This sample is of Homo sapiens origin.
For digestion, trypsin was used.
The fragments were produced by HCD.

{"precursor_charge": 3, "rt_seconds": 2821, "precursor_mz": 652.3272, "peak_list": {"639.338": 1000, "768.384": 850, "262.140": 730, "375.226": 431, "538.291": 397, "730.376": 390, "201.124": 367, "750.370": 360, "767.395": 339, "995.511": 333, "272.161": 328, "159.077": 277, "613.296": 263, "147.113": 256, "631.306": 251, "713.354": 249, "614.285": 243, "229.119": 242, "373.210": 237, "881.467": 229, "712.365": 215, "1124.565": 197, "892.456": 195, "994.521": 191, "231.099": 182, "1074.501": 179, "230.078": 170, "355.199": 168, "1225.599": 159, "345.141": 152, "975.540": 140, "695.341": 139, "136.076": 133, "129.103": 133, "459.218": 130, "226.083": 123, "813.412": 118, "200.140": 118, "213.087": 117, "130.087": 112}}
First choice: TGLTSGNVTENLQ[Deamidated]TYIDK, very likely, 90%; else TGLTSGNVTEN[Deamidated]LQTYIDK, long shot, 10%
Positional isomers that this scan does not fully resolve.
Molecular formula: C83H135N21O33 | Error: +3.4 ppm | Explained intensity: 82% | Bonds covered: 13 of 17 | Organism: Homo sapiens | Observed mass: 1953.960 Da
Marked peaks for the leading candidate:
  129.103 y1-H2O
  130.087 y1-NH3
  136.076 imm(Y)
  147.113 y1
  159.077 b2
  201.124 int VT
  213.087 int TE-H2O
  229.119 int ID
  231.099 int TE
  262.140 y2
  272.161 b3
  345.141 int TEN
  355.199 b4-H2O
  373.210 b4
  375.226 y3
  538.291 y4
  614.285 b7-NH3
  631.306 b7
  639.338 y5
  712.365 b8-H2O
  713.354 b8-NH3
  730.376 b8
  750.370 y6-H2O
  768.384 y6
  813.412 b9-H2O
  881.467 y7
  995.511 y8
  1074.501 b11
  1225.599 y10